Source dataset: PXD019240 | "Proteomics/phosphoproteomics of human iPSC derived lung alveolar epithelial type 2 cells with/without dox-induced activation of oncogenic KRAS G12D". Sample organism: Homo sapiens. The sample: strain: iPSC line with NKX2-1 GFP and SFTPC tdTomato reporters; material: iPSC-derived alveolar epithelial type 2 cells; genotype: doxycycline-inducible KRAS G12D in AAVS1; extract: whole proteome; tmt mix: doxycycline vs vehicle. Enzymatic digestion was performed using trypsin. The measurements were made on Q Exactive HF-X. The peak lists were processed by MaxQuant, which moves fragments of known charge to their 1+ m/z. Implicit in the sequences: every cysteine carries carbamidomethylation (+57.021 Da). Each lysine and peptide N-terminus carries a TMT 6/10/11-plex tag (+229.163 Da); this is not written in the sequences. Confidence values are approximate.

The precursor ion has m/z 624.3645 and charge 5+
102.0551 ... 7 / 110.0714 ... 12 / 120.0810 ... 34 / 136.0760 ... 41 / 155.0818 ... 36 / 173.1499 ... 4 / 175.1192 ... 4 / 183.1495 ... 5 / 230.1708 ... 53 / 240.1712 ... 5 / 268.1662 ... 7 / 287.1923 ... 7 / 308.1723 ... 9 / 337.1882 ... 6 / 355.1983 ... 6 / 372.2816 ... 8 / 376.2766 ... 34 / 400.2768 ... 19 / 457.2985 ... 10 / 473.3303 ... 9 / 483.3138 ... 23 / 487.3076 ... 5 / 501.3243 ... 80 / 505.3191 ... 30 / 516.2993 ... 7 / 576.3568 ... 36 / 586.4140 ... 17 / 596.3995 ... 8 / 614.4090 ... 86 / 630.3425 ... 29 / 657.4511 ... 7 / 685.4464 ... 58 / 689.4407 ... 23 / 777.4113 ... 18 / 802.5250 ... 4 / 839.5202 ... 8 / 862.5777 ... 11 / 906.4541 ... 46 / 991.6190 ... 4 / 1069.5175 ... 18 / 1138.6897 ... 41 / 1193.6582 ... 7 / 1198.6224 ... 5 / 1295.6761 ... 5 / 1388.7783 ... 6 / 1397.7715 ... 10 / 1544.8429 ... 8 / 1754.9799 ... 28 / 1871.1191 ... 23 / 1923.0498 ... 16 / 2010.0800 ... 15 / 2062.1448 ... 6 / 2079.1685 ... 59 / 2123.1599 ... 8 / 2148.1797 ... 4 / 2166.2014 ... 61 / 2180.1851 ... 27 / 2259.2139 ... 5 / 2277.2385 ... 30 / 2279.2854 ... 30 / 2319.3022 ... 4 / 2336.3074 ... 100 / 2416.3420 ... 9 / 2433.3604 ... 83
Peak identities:
y1 376.2766
y2 505.3191
y3 862.5777
y4 991.6190
y5 1138.6897
y8 1397.7715
y9 1544.8429
y11 1754.9799
y14 2079.1685
y15 2166.2014
y16 2279.2854
y17 2336.3074
y18 2433.3604
b1 287.1923
b2 400.2768
b3 501.3243
b4 614.4090
b5 685.4464
b7 839.5202
y2-H2O 487.3076
y14-NH3 2062.1448
y15-H2O 2148.1797
y18-NH3 2416.3420
b3-H2O 483.3138
b4-H2O 596.3995
a2 372.2816
a3 473.3303
a4 586.4140
a5 657.4511
internal PG 155.0818
internal PGL 268.1662
internal PGLS 355.1983
Imm-E 102.0551
Imm-F 120.0810
cleaved tag 230.1708
Peptide: GLTLAPGLSPARPLFGSDFEKEK
Est. probability: 99%
Formula: C135[13C]12H236N31[15N]3O39; Mass error: +0.6 ppm; Matched intensity: 70%; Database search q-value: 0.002; Source protein: Interferon regulatory factor 2-binding protein 1 (IRF2BP1, Q8IU81); Position in protein: 178-200; Organism: Homo sapiens